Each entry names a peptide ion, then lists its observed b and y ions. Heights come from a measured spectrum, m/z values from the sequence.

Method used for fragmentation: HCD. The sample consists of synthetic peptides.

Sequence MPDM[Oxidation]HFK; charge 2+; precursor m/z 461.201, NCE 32
[147.113,13%] "y1"
[229.101,2%] "b2"
[289.641,1%] "y4²⁺"
[294.181,14%] "y2"
[314.615,1%] "b5²⁺"
[344.127,2%] "b3"
[347.155,2%] "y5²⁺"
[395.681,100%] "y6²⁺"
[431.240,12%] "y3"
[491.163,1%] "b4"
[578.276,17%] "y4"
[628.222,4%] "b5"
[693.302,27%] "y5"
[775.290,1%] "b6"
[790.355,66%] "y6"

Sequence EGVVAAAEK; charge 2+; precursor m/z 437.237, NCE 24
[147.113,4%] "y1"
[187.071,10%] "b2"
[245.137,1%] "y5²⁺"
[276.155,5%] "y2"
[286.140,7%] "b3"
[294.671,11%] "y6²⁺"
[344.205,2%] "y7²⁺"
[347.193,11%] "y3"
[372.716,1%] "y8²⁺"
[385.208,1%] "b4"
[418.230,36%] "y4"
[456.245,1%] "b5"
[489.267,100%] "y5"
[527.282,1%] "b6"
[588.335,48%] "y6"
[687.404,6%] "y7"
[744.425,4%] "y8"

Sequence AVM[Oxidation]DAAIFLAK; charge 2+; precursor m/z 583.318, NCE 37
[147.113,64%] "y1"
[171.113,100%] "b2"
[218.150,81%] "y2"
[318.148,26%] "b3"
[331.234,62%] "y3"
[478.302,100%] "y4"
[591.386,48%] "y5"
[662.424,66%] "y6"
[733.461,51%] "y7"
[848.488,63%] "y8"
[995.523,23%] "y9"

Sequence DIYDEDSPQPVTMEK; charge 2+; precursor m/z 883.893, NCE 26
[147.113,9%] "y1"
[229.118,41%] "b2"
[276.155,14%] "y2"
[392.182,12%] "b3"
[407.196,26%] "y3"
[507.209,14%] "b4"
[508.244,46%] "y4"
[636.251,12%] "b5"
[704.365,88%] "y6"
[751.278,10%] "b6"
[769.838,15%] "y13²⁺"
[832.423,3%] "y7"
[838.310,22%] "b7"
[929.476,100%] "y8"
[1016.508,50%] "y9"
[1063.422,10%] "b9"
[1131.535,51%] "y10"
[1259.543,6%] "b11"
[1260.578,30%] "y11"
[1375.605,28%] "y12"
[1538.668,4%] "y13"

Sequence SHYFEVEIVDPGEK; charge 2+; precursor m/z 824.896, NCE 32
[147.113,3%] "y1"
[225.098,64%] "b2"
[276.155,3%] "y2"
[333.177,7%] "y3"
[388.162,35%] "b3"
[430.230,100%] "y4"
[446.695,1%] "b7²⁺"
[535.230,6%] "b4"
[545.257,6%] "y5"
[644.325,5%] "y6"
[664.273,13%] "b5"
[757.409,4%] "y7"
[763.341,7%] "b6"
[781.380,3%] "y13²⁺"
[886.452,5%] "y8"
[892.384,11%] "b7"
[985.520,5%] "y9"
[1005.468,6%] "b8"
[1104.536,2%] "b9"
[1114.563,4%] "y10"
[1219.563,4%] "b10"
[1261.631,10%] "y11"
[1424.694,9%] "y12"

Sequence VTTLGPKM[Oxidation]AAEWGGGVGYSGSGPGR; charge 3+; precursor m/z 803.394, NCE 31
[175.119,8%] "y1"
[201.123,5%] "b2"
[302.171,2%] "b3"
[329.193,7%] "y3"
[386.215,8%] "y4"
[468.730,2%] "y10²⁺"
[473.247,4%] "y5"
[530.268,21%] "y6"
[617.300,38%] "y7"
[651.332,4%] "b12²⁺"
[679.842,4%] "b13²⁺"
[736.864,3%] "b15²⁺"
[780.363,23%] "y8"
[786.398,5%] "b16²⁺"
[837.385,100%] "y9"
[915.497,6%] "b9"
[936.453,10%] "y10"
[986.534,6%] "b10"
[993.475,9%] "y11"
[1040.494,3%] "b22²⁺"
[1050.496,17%] "y12"
[1107.518,29%] "y13"
[1115.577,19%] "b11"
[1293.597,7%] "y14"
[1472.720,2%] "b15"

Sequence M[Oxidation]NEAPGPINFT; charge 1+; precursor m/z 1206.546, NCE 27
[262.086,2%] "b2"
[381.177,1%] "y3"
[391.128,3%] "b3"
[462.165,7%] "b4"
[494.261,1%] "y4"
[559.218,1%] "b5"
[591.314,7%] "y5"
[616.240,2%] "b6"
[648.335,1%] "y6"
[713.292,1%] "b7"
[745.388,100%] "y7"
[816.425,11%] "y8"
[826.376,5%] "b8"
[940.419,2%] "b9"
[945.468,1%] "y9"
[1059.510,1%] "y10"
[1087.488,3%] "b10"

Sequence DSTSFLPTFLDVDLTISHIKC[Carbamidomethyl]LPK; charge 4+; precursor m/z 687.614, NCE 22
[147.113,3%] "y1"
[203.066,10%] "b2"
[391.146,6%] "b4"
[508.625,6%] "y13³⁺"
[538.214,6%] "b5"
[584.662,10%] "y15³⁺"
[633.685,7%] "y16³⁺"
[651.298,9%] "b6"
[655.387,8%] "y11²⁺"
[699.719,100%] "y18³⁺"
[712.900,36%] "y12²⁺"
[737.413,39%] "y19³⁺"
[762.434,23%] "y13²⁺"
[786.436,12%] "y20³⁺"
[819.948,66%] "y14²⁺"
[849.129,8%] "y22³⁺"
[876.490,21%] "y15²⁺"
[950.024,9%] "y16²⁺"
[1000.548,7%] "y17²⁺"
[1049.074,58%] "y18²⁺"

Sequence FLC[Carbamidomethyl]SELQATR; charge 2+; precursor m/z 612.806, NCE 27
[175.119,4%] "y1"
[261.160,26%] "b2"
[276.167,6%] "y2"
[347.204,12%] "y3"
[421.190,15%] "b3"
[475.262,15%] "y4"
[482.729,38%] "y8²⁺"
[508.222,1%] "b4"
[539.271,9%] "y9²⁺"
[588.346,22%] "y5"
[637.265,2%] "b5"
[717.389,17%] "y6"
[750.349,2%] "b6"
[804.421,54%] "y7"
[878.408,1%] "b7"
[949.445,1%] "b8"
[964.452,100%] "y8"
[1077.536,5%] "y9"

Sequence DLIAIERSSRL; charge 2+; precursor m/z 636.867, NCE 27
[132.102,3%] "y1"
[229.118,16%] "b2"
[309.688,20%] "y5²⁺"
[342.202,14%] "b3"
[375.235,2%] "y3"
[413.239,13%] "b4"
[430.751,1%] "y7²⁺"
[462.267,4%] "y4"
[466.270,3%] "y8²⁺"
[522.812,15%] "y9²⁺"
[526.324,3%] "b5"
[571.320,27%] "b10²⁺"
[579.354,100%] "y10²⁺"
[655.366,2%] "b6"
[811.467,2%] "b7"
[898.499,1%] "b8"

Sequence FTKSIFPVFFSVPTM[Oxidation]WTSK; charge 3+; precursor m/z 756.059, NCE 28
[147.113,4%] "y1"
[234.145,1%] "y2"
[411.231,8%] "b7²⁺"
[433.707,32%] "y7²⁺"
[460.766,4%] "b8²⁺"
[483.242,2%] "y8²⁺"
[521.272,3%] "y4"
[534.300,6%] "b9²⁺"
[577.334,6%] "b5"
[607.834,1%] "b10²⁺"
[668.307,2%] "y5"
[724.403,13%] "b6"
[769.355,2%] "y6"
[866.408,100%] "y7"
[920.524,18%] "b8"
[965.476,6%] "y8"
[966.492,2%] "b16²⁺"
[1052.508,11%] "y9"
[1067.592,10%] "b9"
[1199.577,4%] "y10"
[1346.645,2%] "y11"
[1400.761,2%] "b12"

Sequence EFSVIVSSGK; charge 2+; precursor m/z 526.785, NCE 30
[147.113,3%] "y1"
[204.134,7%] "y2"
[277.118,10%] "b2"
[291.166,12%] "y3"
[295.679,3%] "y6²⁺"
[345.213,1%] "y7²⁺"
[364.150,3%] "b3"
[378.198,47%] "y4"
[388.729,1%] "y8²⁺"
[462.263,1%] "y9²⁺"
[463.219,1%] "b4"
[477.267,64%] "y5"
[576.303,1%] "b5"
[590.351,100%] "y6"
[689.419,19%] "y7"
[776.451,54%] "y8"
[923.520,2%] "y9"